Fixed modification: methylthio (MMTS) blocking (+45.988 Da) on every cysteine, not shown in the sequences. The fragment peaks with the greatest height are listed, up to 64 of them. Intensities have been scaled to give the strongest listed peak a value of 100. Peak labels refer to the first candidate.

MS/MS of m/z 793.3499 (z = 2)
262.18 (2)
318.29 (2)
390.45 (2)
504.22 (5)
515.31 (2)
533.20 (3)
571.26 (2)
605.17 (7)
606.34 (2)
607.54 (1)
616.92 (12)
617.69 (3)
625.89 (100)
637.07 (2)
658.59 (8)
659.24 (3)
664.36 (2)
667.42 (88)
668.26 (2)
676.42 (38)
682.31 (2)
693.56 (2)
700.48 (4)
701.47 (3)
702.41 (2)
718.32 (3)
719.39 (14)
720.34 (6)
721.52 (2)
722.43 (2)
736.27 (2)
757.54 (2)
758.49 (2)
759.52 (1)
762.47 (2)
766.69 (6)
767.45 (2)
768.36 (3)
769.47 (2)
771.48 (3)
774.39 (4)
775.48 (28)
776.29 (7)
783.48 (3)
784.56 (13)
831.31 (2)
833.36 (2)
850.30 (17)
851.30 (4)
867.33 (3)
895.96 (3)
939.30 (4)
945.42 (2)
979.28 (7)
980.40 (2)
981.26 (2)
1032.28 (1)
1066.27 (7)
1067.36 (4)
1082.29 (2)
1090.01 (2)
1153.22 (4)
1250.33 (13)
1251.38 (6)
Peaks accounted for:
| m/z | ion |
|---|---|
| 262.18 | y2 +SR |
| 504.22 | y4 +NQ |
| 605.17 | y5 +T |
| 719.39 | y6 +N |
| 850.30 | y7 +M |
| 979.28 | y8 +E |
| 1066.27 | y9 +S |
| 1153.22 | y10 +S |
| 1250.33 | y11 +P |
| 625.89 | y11(2+) |
| 676.42 | y12(2+) +T |
| 867.33 | b8 |
| 981.26 | b9 +N |
| 1082.29 | b10 +T |
| 616.92 | y11-H2O(2+) |
| 667.42 | y12-H2O(2+) |
| 718.32 | b7-H2O |
| 784.56 | p-H2O(2+) |
| 606.34 | y5 isotope |
| 720.34 | y6 isotope |
| 851.30 | y7 isotope |
| 980.40 | y8 isotope |
| 1067.36 | y9 isotope |
| 1251.38 | y11 isotope |
Proposed sequence: FSTPSSEMNTNQSR [firm, 99%]
Molecular formula: C63H100N20O26S
Theoretical neutral mass: 1584.6838 Da
Protein match: PDZ domain-containing protein (BEMITA_LOCUS6647, A0A9P0A9I9)
Residues: 1449-1462

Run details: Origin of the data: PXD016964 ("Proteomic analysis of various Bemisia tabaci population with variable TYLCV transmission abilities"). Sampled organism(s): Bemisia tabaci. The protein sample was treated with trypsin for digestion. Acquired on LTQ Orbitrap Velos. Expect fragment mass errors of up to 0.5 m/z.